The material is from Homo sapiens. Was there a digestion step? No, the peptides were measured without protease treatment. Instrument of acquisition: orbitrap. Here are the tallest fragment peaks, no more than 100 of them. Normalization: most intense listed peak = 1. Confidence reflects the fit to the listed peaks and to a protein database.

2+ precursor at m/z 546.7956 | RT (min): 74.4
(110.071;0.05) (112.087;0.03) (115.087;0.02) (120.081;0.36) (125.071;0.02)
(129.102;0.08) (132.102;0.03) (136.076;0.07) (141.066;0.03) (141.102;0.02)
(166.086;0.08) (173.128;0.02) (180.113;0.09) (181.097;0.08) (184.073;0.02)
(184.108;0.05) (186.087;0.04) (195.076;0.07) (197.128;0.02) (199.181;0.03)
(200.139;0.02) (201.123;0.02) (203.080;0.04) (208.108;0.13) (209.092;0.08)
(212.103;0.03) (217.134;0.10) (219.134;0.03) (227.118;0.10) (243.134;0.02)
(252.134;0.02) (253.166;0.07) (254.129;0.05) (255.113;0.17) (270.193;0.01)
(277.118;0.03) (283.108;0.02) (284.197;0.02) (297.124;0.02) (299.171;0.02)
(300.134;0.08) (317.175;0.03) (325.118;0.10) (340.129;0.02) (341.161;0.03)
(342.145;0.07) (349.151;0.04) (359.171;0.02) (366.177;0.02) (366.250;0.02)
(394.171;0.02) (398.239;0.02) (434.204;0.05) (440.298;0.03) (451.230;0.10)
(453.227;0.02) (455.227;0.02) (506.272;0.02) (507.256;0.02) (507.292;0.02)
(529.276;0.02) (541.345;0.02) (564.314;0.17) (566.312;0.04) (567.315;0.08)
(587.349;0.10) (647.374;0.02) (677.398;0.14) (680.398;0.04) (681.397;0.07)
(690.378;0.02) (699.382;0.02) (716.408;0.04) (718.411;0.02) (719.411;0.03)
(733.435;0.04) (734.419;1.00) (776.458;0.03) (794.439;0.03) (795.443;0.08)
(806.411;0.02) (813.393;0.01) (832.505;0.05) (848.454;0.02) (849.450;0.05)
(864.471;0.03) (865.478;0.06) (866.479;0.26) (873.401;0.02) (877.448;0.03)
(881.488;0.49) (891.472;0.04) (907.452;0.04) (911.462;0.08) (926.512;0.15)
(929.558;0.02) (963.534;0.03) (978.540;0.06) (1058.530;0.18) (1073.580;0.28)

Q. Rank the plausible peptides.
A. NPFGLIREF, 0.99

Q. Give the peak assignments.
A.
imm R-NH3 112.09
imm F 120.08
y1 166.09
a2 184.11
b2-NH3 195.08
b2 212.10
internal IR 270.19
y2-H2O 277.12
internal GLI 284.20
b3-H2O 341.16
b3-NH3 342.15
b3 359.17
y3-NH3 434.20
internal GLIR 440.30
y3 451.23
b5 529.28
y4 564.31
y5 677.40
y6-H2O 716.41
y6 734.42
y7 881.49
y8 978.54

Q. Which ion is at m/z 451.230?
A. The ion at m/z 451.230 is y3, corresponding to the last 3 residues (REF), charge 1+.

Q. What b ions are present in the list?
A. b2, b3 and b5.

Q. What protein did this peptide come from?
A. Intermembrane lipid transfer protein VPS13A (VPS13A, Q96RL7), residues 2868 to 2876.

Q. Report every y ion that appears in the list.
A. y1, y3, y4, y5, y6, y7 and y8.